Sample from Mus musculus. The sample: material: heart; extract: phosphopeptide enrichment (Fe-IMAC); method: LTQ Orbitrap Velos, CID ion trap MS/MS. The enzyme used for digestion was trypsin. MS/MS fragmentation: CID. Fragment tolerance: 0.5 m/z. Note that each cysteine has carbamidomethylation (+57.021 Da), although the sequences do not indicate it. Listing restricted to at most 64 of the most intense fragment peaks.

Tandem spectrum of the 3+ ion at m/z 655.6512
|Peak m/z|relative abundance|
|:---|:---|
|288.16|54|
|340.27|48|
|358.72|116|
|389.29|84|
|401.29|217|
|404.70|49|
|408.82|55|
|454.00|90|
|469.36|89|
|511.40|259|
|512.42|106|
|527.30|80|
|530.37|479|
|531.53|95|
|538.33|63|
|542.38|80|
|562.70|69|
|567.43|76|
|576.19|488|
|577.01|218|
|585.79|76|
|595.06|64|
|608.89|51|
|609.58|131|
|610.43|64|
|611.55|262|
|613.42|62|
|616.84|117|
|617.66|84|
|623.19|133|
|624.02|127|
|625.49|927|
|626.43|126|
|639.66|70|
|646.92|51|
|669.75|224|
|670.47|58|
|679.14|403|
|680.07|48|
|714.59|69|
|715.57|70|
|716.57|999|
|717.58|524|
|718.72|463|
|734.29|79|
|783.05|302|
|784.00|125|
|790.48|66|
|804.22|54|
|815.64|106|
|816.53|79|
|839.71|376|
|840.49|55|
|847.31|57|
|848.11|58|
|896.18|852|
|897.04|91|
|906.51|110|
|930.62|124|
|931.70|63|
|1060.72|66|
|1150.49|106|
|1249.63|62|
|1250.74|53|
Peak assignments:
288.16  y2
340.27  b7-H3PO4^2
358.72  y5^2
389.29  b7^2
401.29  y3
404.70  b8-H3PO4^2
454.00  b8^2
469.36  b9-H3PO4^2
511.40  b5-H3PO4
512.42  b5-H3PO4 M+1
530.37  y4 or y8^2
538.33  b4
576.19  b10^2 or b11-H3PO4^2
595.06  y9^2
609.58  b5
610.43  b5 M+1
623.19  parent-H3PO4^3
625.49  b11^2
679.14  y11^2
714.59  y12^2
716.57  y5
717.58  y5 M+1
734.29  b13-H3PO4^2
783.05  b13^2
790.48  b14-H3PO4^2
815.64  y6
839.71  b14^2
847.31  b15-H3PO4^2
896.18  b15^2
906.51  b8
930.62  y7
931.70  y7 M+1
1150.49  b10
1249.63  b11
1250.74  b11 M+1
Peptide call: S(+79.97)KLEAPAEEDVWEILR (0.99)
Error: +1.3 ppm; Explained intensity: 72%; Bonds covered: 10 of 15; Source protein: Myosin-binding protein C, cardiac-type (Mybpc3, O70468); Position in protein: 307-322; Protein's organism: Mus musculus; Residues whose order the peaks leave open: S1-E4, P6-A7, W12-E13